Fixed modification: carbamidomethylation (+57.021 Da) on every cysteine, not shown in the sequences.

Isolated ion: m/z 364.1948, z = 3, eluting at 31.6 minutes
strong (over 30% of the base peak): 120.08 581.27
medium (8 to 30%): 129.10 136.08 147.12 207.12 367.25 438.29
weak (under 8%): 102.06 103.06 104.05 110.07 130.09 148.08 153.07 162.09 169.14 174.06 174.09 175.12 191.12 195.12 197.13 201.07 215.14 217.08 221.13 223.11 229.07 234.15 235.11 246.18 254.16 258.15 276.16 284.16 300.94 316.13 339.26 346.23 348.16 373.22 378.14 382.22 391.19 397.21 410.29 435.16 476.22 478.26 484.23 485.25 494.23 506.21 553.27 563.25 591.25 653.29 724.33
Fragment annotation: 120.08 imm(F), 438.29 b4, 367.25 b3, 147.12 y1, 129.10 y1-H2O, 254.16 b2, 506.21 y4, 410.29 a4, 258.15 y2-H2O, 130.09 y1-NH3, 653.29 y5, 276.16 y2, 391.19 y3, 175.12 b3-H2O(2+), 724.33 y6, 339.26 a3, 102.06 imm(E)
First choice: RPLAFDDEK
Confidence: 0.99
Elemental formula: C48H75N13O16; Matched intensity: 52%; Bond coverage: 7 of 8; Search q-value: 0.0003; Protein: Putative oxidoreductase with thioredoxin domain (yusI, A0A1D2KKU5); Position in protein: 94-102; Protein's organism: Brochothrix thermosphacta

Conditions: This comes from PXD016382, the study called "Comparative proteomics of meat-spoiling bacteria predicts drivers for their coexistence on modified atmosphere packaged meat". Conditions of this sample: material: bacterial cells; medium: meat simulation medium; time: exponential growth phase. Enzyme used for proteolysis: trypsin. Instrument used: Q Exactive HF-X. Fragmentation used: HCD.